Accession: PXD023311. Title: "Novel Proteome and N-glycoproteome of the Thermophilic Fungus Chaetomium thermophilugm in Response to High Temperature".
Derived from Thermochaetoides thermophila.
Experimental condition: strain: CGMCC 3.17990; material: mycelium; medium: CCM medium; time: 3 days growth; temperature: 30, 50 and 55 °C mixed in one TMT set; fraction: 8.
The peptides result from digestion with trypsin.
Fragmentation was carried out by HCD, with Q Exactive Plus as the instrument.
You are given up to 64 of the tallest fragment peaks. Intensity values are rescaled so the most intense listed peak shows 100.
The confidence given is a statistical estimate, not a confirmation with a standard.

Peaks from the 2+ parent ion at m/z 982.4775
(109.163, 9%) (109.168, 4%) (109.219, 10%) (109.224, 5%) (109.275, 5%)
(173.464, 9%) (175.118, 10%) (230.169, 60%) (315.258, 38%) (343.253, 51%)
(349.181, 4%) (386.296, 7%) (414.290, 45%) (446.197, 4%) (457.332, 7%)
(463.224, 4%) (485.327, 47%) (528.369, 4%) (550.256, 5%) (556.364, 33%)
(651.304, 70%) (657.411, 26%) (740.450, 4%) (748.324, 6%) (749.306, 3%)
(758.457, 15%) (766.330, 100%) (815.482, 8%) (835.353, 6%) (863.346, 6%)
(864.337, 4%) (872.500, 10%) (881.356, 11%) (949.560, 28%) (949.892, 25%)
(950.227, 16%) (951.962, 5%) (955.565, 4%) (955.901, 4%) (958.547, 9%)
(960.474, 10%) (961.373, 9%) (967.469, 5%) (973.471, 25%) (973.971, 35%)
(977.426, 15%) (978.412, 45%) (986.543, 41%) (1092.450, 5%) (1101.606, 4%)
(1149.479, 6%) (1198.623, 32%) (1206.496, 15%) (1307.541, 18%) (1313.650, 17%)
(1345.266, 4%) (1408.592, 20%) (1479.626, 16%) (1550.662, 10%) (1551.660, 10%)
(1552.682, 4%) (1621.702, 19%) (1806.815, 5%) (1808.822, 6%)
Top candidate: [TMT6plex]-IAAATTGGNPN[Deamidated]DTSNSSR
Confidence: confident
Mods: a TMT 6/10/11-plex tag on the N-terminus and deamidation on N11
Molecular formula: C75[13C]4H131N24[15N]O33
Calculated monoisotopic mass: 1962.9446 Da
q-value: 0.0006
Taxon: Chaetomium thermophilum
Order not shown by the fragments: none
Fragment matches: 175.118: y1, 230.169: intact tag, 315.258: a1, 343.253: b1, 349.181: y3, 386.296: a2, 414.290: b2, 446.197: y4-NH3, 457.332: a3, 463.224: y4, 485.327: b3, 528.369: a4, 550.256: y5, 556.364: b4, 651.304: y6, 657.411: b5, 740.450: b6-H2O, 748.324: y7-H2O, 749.306: y7-NH3, 758.457: b6, 766.330: y7, 815.482: b7, 863.346: y8-H2O, 864.337: y8-NH3, 872.500: b8, 881.356: y8, 958.547: a9, 973.471: prec-H2O++, 973.971: prec-NH3++, 978.412: y9, 986.543: b9, 1092.450: y10, 1149.479: y11, 1198.623: b11, 1206.496: y12, 1307.541: y13, 1313.650: b12, 1408.592: y14, 1479.626: y15, 1550.662: y16, 1551.660: y16 isotope, 1621.702: y17